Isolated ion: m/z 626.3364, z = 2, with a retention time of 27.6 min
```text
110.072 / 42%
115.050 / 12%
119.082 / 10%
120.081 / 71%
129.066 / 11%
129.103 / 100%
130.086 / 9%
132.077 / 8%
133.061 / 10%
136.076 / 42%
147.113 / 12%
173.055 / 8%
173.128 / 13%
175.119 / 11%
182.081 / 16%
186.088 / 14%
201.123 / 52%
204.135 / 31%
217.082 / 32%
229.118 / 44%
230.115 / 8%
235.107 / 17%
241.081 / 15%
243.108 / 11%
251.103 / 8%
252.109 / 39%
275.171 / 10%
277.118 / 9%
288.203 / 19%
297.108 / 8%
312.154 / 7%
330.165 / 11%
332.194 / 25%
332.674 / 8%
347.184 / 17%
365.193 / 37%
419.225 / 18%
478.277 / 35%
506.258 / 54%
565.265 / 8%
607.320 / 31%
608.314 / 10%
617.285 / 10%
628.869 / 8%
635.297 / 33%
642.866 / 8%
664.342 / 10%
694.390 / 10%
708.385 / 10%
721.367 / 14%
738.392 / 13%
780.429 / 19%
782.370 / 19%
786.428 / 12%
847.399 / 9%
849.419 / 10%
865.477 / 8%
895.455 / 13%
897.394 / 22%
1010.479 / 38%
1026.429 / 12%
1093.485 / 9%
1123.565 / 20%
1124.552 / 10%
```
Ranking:
#1 KLDDYTVEIR - near certain, 99%
Elemental formula: C55H90N14O19
Theoretical neutral mass: 1250.6507 Da
Error: +6.1 ppm
Explained intensity: 16%
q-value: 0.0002
Observed mass: 1250.658 Da
Order not shown by the fragments: T6-E8
Peak annotations:
Y immonium 136.076
y1 175.119
y2 288.203
b5-H2O 617.285
b5 635.297
y6 780.429
y7 895.455
y8 1010.479
y9 1123.565

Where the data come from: The proteins underwent trypsin digestion. The measurements used Q Exactive as the mass spectrometer and HCD for fragmentation.